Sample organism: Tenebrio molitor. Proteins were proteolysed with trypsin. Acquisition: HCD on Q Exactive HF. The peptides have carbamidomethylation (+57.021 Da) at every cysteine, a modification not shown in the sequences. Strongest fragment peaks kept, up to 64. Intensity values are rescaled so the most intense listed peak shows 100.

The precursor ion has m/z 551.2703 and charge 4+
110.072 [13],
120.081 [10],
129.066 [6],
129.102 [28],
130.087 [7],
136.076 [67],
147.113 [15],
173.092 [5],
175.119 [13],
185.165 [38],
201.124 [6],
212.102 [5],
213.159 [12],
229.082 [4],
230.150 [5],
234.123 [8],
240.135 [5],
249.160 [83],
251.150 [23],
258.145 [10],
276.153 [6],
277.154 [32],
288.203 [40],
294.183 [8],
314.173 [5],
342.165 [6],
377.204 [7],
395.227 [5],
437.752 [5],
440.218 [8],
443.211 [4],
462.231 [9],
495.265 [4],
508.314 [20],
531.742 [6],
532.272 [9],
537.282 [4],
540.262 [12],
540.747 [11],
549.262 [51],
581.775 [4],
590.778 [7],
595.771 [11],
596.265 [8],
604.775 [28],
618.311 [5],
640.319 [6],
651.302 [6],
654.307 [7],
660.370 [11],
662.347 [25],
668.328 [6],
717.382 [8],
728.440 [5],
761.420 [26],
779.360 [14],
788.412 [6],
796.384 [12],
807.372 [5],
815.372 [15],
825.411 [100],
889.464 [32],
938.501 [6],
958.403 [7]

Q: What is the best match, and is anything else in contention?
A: LHTFNTHNDQVVQQYTEK
Certainty: 99%
Could also be: n/a

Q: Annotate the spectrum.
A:
ion	m/z
y(1)+	147.113
y(2)+	276.153
y(3)+	377.204
y(4)+	540.262
y(5)+	668.328
y(6)+	796.384
y(16)+++	651.302
b(2)+	251.150
b(9)++	540.747
b(10)++	604.775
b(11)++	654.307
y(1)-H2O+	129.102
y(1)-NH3+	130.087
y(2)-H2O+	258.145
y(6)-NH3+	779.360
b(9)-H2O++	531.742
b(10)-H2O++	595.771
b(10)-NH3++	596.265
imm H	110.072
imm F	120.081
imm Y	136.076

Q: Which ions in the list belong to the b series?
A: b2, b9, b10 and b11.

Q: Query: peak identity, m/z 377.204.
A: The ion y(3)+ accounts for m/z 377.204: the last 3 residues (TEK), charge 1+.

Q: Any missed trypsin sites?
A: No, none.